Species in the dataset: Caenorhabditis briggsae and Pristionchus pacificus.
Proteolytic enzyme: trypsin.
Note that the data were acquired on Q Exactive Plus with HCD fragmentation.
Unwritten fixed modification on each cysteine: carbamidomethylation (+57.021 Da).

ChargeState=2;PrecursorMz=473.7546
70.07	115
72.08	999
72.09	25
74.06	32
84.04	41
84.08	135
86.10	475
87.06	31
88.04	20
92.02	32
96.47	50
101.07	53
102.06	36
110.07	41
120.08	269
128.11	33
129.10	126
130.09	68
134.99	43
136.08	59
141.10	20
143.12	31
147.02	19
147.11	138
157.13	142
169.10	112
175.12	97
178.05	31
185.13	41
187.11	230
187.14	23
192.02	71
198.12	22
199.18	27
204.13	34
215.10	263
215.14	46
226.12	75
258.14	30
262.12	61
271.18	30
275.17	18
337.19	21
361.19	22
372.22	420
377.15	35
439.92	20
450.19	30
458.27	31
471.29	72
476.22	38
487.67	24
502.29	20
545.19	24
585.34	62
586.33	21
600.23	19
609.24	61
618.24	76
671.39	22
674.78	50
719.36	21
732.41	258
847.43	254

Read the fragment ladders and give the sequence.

The precursor ion at m/z 473.7546 carries charge 2+, so its neutral mass is 945.495 Da.

y ladder, starting at 19.018 for water plus a proton, read from the C-terminus:
y1 147.11: +128.09 = K
y2 275.17: +128.06 = Q
y3 372.22: +97.05 = P
y4 471.29: +99.07 = V
y5 585.34: +114.05 = N
y6 732.41: +147.07 = F
y7 847.43: +115.02 = D
From the last y ion to the whole peptide (MH+): 99.07 = V

b ladder, starting at 1.007 for a proton, read from the N-terminus:
b2 215.10: +214.09 = a gap that may be D + V (this step gives no order)
b4 476.22: +261.12 = a gap that may be F + N (this step gives no order)

The matched sequence, VDFNVPQK, has a theoretical mass of 945.492 Da.

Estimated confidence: 0.99
Interpreted peaks: 72.08 (V immonium) | 372.22 (y3) | 120.08 (F immonium) | 215.10 (b2) | 732.41 (y6) | 847.43 (y7) | 187.11 (a2) | 147.11 (y1) | 84.08 (K-NH3 immonium) | 129.10 (y1-H2O) | 70.07 (P immonium) | 226.12 (PQ internal) | 471.29 (y4) | 130.09 (y1-NH3) | 585.34 (y5) | 262.12 (FN internal) | 101.07 (Q immonium) | 84.04 (Q-NH3 immonium) | 476.22 (b4) | 377.15 (DFN internal) | 87.06 (N immonium) | 258.14 (y2-NH3) | 361.19 (FNV internal) | 198.12 (PQ-CO internal) | 88.04 (D immonium) | 275.17 (y2)